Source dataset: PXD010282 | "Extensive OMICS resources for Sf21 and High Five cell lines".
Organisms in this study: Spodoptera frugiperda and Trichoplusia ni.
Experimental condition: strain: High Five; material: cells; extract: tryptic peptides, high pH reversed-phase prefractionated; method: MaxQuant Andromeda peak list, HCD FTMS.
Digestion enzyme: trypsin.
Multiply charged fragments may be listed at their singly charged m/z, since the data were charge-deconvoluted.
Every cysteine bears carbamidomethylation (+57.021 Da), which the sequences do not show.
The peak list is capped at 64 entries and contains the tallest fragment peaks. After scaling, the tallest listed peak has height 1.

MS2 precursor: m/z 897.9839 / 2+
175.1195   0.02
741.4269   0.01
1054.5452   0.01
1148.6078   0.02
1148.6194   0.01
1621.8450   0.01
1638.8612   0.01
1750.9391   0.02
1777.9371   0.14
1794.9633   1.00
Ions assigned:
175.1195,y1+
741.4269,b6+
1054.5452,y9+
1148.6194,b10+
1621.8450,y14-NH3+
1638.8612,y14+
1794.9633,p+
Rank 1: RLQLTEAHAQPVFER
P(correct): 0.90
Close rivals: none
Modified residues: none
Molecular formula: C79H127N25O23
Theoretical neutral mass: 1793.9537 Da
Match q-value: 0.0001
Taxon: Trichoplusia ni
Residues whose order the peaks leave open: L2-E6, A7-Q10, P11-E14